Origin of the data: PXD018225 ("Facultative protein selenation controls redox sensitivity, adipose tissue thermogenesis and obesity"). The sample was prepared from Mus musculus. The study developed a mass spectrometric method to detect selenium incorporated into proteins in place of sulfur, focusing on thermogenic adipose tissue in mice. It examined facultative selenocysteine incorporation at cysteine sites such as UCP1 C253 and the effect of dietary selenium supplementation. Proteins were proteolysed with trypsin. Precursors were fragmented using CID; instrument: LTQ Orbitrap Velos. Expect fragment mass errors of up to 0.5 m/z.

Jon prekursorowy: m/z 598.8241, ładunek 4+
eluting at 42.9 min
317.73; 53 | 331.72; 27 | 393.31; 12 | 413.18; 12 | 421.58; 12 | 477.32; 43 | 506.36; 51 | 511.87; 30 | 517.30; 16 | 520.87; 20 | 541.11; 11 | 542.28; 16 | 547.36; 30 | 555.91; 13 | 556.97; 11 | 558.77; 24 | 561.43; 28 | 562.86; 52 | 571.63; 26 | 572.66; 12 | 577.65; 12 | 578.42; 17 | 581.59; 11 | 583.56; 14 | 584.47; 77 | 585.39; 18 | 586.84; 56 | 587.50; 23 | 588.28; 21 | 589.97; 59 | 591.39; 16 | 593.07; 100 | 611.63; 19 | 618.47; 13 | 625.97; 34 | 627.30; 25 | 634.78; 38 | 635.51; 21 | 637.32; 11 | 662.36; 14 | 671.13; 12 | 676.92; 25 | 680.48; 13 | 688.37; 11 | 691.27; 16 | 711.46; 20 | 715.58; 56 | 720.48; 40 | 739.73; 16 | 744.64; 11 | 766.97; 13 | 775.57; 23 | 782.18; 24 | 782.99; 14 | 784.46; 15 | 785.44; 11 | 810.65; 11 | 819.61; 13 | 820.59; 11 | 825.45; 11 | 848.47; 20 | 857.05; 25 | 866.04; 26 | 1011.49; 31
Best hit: [TMT6plex]-LHT[Dehydrated]VYQSVELPETHQMLR (prob. 0.70)
Observed mass: 2391.267 Da
Peak labels: 331.72 b4(2+), 477.32 b6(2+), 506.36 y8(2+), 520.87 b7(2+), 547.36 y4, 562.86 y9(2+), 625.97 b9-18(2+), 627.30 y10(2+), 634.78 b9(2+), 662.36 b4, 676.92 y11(2+), 720.48 y12(2+), 784.46 y13(2+), 825.45 b5, 866.04 y14(2+), 1011.49 y8